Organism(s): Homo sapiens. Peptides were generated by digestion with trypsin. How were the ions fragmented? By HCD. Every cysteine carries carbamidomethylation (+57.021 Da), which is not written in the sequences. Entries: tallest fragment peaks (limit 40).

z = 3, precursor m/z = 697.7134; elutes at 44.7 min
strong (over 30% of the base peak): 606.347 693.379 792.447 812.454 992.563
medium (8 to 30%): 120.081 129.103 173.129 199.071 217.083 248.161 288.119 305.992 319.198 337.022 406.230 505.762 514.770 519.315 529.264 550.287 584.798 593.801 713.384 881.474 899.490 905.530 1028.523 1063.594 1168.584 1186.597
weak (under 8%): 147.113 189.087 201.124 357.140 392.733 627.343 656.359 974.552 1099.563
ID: IGLKEDGVSEASLVSSISATK
Confidence: secure
Molecular formula: C89H155N23O34 | Calculated monoisotopic mass: 2090.1107 Da | Precursor mass error: +3.7 ppm | Bonds covered: 15 of 20 | Organism: Homo sapiens | Observed mass: 2090.118 Da
What each peak is:
  129.103 y1-H2O
  147.113 y1
  173.129 int SL-CO
  189.087 int SE-CO
  199.071 int SE-H2O
  201.124 int SL
  217.083 int SE
  248.161 y2
  288.119 int SEA
  319.198 y3
  406.230 y4
  505.762 b10-H2O 2+
  514.770 b10 2+
  519.315 y5
  550.287 b11 2+
  584.798 b12-H2O 2+
  593.801 b12 2+
  606.347 y6
  656.359 b6
  693.379 y7
  713.384 b7
  792.447 y8
  812.454 b8
  881.474 b9-H2O
  899.490 b9
  905.530 y9
  974.552 y10-H2O
  992.563 y10
  1028.523 b10
  1063.594 y11
  1099.563 b11
  1168.584 b12-H2O
  1186.597 b12